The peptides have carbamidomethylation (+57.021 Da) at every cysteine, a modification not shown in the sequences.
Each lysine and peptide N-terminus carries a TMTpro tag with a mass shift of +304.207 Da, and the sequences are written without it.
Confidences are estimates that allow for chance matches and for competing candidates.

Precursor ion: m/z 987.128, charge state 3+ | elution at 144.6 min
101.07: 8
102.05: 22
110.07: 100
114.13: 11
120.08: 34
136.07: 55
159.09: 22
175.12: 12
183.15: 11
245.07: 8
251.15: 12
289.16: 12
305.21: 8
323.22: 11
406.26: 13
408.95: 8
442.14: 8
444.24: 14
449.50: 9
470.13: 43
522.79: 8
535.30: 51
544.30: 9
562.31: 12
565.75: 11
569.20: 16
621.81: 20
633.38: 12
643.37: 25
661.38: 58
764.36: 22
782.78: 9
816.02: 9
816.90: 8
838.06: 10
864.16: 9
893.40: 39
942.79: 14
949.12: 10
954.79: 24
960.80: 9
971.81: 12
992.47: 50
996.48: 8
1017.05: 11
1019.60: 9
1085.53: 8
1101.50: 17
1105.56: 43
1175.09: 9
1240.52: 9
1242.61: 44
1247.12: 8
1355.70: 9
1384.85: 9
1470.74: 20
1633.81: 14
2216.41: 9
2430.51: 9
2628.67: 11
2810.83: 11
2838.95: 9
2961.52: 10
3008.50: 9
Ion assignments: 102.05 [immonium E], 110.07 [immonium H], 120.08 [immonium F], 136.07 [immonium Y], 175.12 [y1], 251.15 [internal LH], 289.16 [y3], 305.21 [whole tag], 406.26 [b1], 470.13 [internal PEY[+79.9663]], 535.30 [y5], 562.31 [b3-H3PO4], 569.20 [internal VPEY[+79.9663]], 621.81 [y11++], 661.38 [b4-H3PO4], 764.36 [y7], 816.90 [y14++], 893.40 [y8], 992.47 [y9], 1105.56 [y10], 1242.61 [y11], 1355.70 [y12]
Likeliest peptide: TSS[+79.9663]VPEY[+79.9663]VYNLHLVENDFVGGR (likely, 65%) / TS[+79.9663]SVPEY[+79.9663]VYNLHLVENDFVGGR (unlikely, 30%)
Species: Homo sapiens

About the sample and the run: Origin (species): Homo sapiens. Sample details: strain: Panc 04.03; material: pancreatic cancer cells. Digest: trypsin. Acquired on Orbitrap Exploris 480 with HCD.